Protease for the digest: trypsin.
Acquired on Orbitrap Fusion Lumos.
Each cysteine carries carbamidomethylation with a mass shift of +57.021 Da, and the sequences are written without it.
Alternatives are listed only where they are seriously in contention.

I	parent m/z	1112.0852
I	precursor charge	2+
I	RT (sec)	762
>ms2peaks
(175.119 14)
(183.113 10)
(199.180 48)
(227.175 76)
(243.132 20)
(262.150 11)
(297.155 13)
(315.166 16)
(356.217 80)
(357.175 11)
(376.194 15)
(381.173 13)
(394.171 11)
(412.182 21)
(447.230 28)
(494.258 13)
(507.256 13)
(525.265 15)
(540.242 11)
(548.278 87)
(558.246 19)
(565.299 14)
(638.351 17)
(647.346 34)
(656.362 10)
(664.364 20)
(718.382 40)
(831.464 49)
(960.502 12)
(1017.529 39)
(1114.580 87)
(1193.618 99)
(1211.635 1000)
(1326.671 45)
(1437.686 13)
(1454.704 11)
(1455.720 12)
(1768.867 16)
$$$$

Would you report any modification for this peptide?
Modifications to report: none.

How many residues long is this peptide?
Length: 22 residues.

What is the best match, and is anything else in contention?
ILEVGGSLQDPPGELAVTANSR
Match confidence: secure
Alternative assignments: none close

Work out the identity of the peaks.
y1 at 175.119, y2 at 262.150, y3 at 376.194, y4 at 447.230, y5 at 548.278, y6 at 647.346, y7 at 718.382, y8 at 831.464, y9 at 960.502, y10 at 1017.529, y11 at 1114.580, y12 at 1211.635, y13 at 1326.671, y14 at 1454.704, y18 at 1768.867, b2 at 227.175, b3 at 356.217, b7 at 656.362, y12-H2O at 1193.618, y14-NH3 at 1437.686, b7-H2O at 638.351, a2 at 199.180, internal-LE at 243.132, internal-GGSL at 315.166, internal-LQD at 357.175, internal-PPGEL at 494.258, internal-PPGELA at 565.299, y14 iso1 at 1455.720

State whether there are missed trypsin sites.
Zero missed sites.

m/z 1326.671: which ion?
The identity of the m/z 1326.671 peak is y13: the last 13 residues (DPPGELAVTANSR), charge 1+.

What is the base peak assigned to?
You are looking at y12 at m/z 1211.635, which corresponds to the last 12 residues (PPGELAVTANSR), charge 1+.

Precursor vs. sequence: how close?
Using the theoretical m/z of 1112.0844, one obtains an error of +0.7 ppm.